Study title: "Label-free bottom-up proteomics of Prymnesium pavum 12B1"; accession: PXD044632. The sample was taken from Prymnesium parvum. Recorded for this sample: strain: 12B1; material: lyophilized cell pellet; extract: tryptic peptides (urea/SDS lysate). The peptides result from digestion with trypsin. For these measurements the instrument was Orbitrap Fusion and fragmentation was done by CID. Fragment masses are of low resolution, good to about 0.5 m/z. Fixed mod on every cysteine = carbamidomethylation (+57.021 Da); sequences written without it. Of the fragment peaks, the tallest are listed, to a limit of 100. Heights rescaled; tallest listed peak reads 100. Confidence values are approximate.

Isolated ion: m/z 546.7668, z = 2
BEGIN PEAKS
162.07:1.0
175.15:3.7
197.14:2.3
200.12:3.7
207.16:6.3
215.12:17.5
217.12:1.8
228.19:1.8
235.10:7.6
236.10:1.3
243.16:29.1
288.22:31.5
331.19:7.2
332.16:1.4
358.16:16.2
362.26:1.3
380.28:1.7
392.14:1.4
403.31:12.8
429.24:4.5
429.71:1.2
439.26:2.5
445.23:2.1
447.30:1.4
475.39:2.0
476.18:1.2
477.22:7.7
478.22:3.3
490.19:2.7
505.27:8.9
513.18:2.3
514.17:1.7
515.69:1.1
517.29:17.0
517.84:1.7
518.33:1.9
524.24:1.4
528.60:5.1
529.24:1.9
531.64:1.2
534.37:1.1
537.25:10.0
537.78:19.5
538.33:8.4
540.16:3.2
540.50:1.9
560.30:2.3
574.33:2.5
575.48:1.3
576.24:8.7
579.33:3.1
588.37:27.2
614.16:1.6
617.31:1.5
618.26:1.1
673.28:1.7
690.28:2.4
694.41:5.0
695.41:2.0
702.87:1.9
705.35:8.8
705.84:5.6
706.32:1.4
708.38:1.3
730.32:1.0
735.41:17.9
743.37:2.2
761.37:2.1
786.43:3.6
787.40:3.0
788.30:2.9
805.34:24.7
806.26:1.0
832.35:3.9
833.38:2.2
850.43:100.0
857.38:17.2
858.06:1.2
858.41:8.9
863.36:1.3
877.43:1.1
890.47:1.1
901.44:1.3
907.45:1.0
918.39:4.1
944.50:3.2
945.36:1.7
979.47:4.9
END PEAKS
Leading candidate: LEDFANDIR - high
PTMs: none; Monoisotopic mass: 1091.5247 Da; Mass error: -5.2 ppm; Matched intensity: 64%; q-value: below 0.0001; Protein: Bromo domain-containing protein (AB1Y20_002754, A0AB34JBA4); Location: 127-135; Precursor neutral mass: 1091.519 Da; Residues whose order the peaks leave open: none
Peaks accounted for:
y(1) 175.15
a(2) 215.12
b(2) 243.16
y(2) 288.22
b(3) 358.16
y(3) 403.31
a(4) 477.22
b(4) 505.27
y(4) 517.29
p-H2O 2+ 537.78
b(5) 576.24
y(5) 588.37
b(6) 690.28
y(6) 735.41
b(7) 805.34
b(7) 13C 806.26
y(7)-H2O 832.35
y(7) 850.43
b(8) 918.39
y(8) 979.47